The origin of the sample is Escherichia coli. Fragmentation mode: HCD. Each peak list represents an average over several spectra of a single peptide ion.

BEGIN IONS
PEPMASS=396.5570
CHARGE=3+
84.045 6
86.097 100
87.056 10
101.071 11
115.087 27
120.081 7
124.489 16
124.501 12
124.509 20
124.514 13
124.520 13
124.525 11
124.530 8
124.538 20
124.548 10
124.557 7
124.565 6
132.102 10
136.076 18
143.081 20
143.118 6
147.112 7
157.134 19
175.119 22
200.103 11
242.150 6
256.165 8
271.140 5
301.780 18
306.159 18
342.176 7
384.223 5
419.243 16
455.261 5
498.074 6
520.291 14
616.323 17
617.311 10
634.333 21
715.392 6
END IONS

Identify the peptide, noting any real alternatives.
AALAGAVNTLMR - 99%

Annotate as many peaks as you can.
86.097,immonium L/I
87.056,immonium N
115.087,a2+
143.081,b2+
175.119,y1+
200.103,AGA internal
242.150,LAG internal
256.165,b3+
306.159,y2+
342.176,GAVN internal
384.223,b5+
419.243,y3+
455.261,b6+
520.291,y4+
616.323,y5-H2O+
617.311,y5-NH3+
634.333,y5+
715.392,y6-H2O+